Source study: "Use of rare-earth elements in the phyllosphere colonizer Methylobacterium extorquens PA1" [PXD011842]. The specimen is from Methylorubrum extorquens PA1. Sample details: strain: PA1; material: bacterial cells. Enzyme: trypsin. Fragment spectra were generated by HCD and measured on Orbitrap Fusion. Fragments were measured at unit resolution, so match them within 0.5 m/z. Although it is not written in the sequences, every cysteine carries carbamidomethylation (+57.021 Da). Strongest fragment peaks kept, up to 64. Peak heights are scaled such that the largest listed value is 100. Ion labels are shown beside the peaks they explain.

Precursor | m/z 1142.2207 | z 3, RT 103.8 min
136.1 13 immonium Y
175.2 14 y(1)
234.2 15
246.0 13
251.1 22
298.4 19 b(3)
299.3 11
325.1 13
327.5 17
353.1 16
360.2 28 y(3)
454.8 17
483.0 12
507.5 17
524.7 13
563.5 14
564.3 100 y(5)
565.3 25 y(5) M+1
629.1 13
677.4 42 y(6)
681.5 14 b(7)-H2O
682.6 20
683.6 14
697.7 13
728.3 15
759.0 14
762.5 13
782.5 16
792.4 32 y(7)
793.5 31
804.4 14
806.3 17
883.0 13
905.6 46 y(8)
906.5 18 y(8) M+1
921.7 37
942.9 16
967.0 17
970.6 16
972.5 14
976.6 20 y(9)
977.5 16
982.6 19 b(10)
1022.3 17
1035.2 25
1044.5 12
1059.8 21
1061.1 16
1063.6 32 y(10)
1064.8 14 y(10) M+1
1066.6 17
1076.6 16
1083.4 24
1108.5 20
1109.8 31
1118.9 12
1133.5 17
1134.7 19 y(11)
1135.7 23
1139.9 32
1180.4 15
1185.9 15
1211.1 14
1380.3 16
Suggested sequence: LALSVTNPDAGSATEELDVDYEASALDIGFNAR
Est. probability: 90%
Calculated mass: 3423.6318 Da | Mass error: +2.5 ppm | Intensity explained: 35% | Backbone bonds with an ion: 11 of 32 | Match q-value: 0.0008